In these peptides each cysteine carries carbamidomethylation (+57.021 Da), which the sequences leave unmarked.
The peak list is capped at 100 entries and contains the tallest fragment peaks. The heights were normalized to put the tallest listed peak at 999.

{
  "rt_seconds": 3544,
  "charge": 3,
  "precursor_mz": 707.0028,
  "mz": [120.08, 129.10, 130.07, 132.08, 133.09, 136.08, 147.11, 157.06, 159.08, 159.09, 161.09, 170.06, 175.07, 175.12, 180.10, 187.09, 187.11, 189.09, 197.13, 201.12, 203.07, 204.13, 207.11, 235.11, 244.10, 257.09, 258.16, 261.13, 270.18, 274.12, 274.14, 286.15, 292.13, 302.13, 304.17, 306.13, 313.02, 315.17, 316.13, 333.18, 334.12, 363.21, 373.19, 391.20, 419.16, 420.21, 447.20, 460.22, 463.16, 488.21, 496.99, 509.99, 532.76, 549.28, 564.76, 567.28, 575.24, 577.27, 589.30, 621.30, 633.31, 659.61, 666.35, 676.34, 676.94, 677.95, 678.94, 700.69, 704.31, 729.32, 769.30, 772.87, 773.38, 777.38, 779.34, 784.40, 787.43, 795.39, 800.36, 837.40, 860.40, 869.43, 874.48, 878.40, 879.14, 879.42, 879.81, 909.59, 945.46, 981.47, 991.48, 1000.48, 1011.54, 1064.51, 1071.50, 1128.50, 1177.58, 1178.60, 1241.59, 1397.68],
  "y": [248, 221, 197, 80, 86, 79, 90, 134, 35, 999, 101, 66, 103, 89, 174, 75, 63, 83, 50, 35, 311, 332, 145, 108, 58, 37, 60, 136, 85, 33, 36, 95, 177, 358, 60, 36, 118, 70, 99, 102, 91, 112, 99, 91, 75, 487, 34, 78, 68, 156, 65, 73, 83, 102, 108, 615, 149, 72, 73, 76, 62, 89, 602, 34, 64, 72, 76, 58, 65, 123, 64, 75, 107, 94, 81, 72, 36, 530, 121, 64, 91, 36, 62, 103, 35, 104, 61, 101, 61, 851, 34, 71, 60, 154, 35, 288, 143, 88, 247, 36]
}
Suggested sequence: SDVWSFGVLM[+15.9949]WEVFSEGK
Confidence in the match: firm
PTMs: oxidation on M10
Formula: C99H139N21O29S
Monoisotopic mass: 2117.9768 Da
Precursor error: +4.6 ppm
Intensity explained: 71%
Backbone bonds with an ion: 16 of 17
Source protein: Tyrosine-protein kinase ITK/TSK (ITK, Q08881)
Protein positions: 539-556
Taxon: Homo sapiens
Neutral mass: 2117.987 Da
Labelled peaks: 120.08 is F immonium; 129.10 is y1-H2O; 147.11 is y1; 159.09 is W immonium; 175.07 is a2; 187.11 is y2-NH3; 203.07 is b2; 204.13 is y2; 207.11 is int(SF-CO); 235.11 is int(SF); 258.16 is int(VW-CO); 261.13 is int(LM[+15.9949]); 270.18 is int(GVL); 274.12 is int(WS); 274.14 is a3; 286.15 is int(VW); 292.13 is int(SFG); 302.13 is b3; 304.17 is int(FGV); 306.13 is int(M[+15.9949]W-CO); 315.17 is y3-H2O; 316.13 is int(WE); 333.18 is y3; 334.12 is int(M[+15.9949]W); 373.19 is int(VWS); 391.20 is int(SFGV); 420.21 is y4; 447.20 is int(LM[+15.9949]W); 460.22 is a4; 463.16 is int(M[+15.9949]WE); 488.21 is b4; 532.76 is y9-CH4SO(2+); 564.76 is y9(2+); 567.28 is y5; 575.24 is b5; 589.30 is y10-CH4SO(2+); 621.30 is y10(2+); 666.35 is y6; 704.31 is b6-H2O; 772.87 is y13(2+); 773.38 is y13(2+)+i; 777.38 is y7-H2O; 779.34 is b7; 795.39 is y7; 860.40 is b8-H2O; 878.40 is b8; 981.47 is y8; 1064.51 is y9-CH4SO; 1128.50 is y9; 1241.59 is y10; 1397.68 is y12

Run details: Species: Homo sapiens. The enzyme used for digestion was trypsin. Fragmentation method: HCD.